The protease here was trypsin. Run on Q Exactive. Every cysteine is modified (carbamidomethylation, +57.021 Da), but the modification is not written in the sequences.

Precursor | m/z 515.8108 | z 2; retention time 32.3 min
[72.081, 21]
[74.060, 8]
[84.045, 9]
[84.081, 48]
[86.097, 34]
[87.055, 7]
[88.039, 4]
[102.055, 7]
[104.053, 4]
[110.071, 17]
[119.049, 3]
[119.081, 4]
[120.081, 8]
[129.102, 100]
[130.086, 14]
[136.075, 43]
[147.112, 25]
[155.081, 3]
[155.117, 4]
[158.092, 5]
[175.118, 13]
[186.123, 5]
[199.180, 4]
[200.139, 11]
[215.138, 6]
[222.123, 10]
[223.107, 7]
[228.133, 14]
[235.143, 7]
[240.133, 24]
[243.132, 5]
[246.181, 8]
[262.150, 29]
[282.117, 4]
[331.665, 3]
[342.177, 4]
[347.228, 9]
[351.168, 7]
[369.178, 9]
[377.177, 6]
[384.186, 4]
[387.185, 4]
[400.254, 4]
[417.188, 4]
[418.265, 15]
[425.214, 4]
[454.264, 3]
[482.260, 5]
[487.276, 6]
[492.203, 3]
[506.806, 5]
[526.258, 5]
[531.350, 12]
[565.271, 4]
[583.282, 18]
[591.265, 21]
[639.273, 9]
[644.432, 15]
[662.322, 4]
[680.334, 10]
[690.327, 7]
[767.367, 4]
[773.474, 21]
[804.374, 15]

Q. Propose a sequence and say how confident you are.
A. EKELIATVK
Probability: 0.99

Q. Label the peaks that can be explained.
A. 129.102 is y1-H2O | 84.081 is K-NH3 immonium | 86.097 is L/I immonium | 147.112 is y1 | 240.133 is b2-H2O | 773.474 is y7 | 72.081 is V immonium | 418.265 is y4 | 644.432 is y6 | 130.086 is y1-NH3 | 531.350 is y5 | 347.228 is y3 | 84.045 is E-H2O immonium | 369.178 is b3-H2O | 74.060 is T immonium | 246.181 is y2 | 102.055 is a1 | 482.260 is b4-H2O | 506.806 is precursor-H2O^2 | 387.185 is b3 | 400.254 is y4-H2O

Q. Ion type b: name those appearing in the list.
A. b3.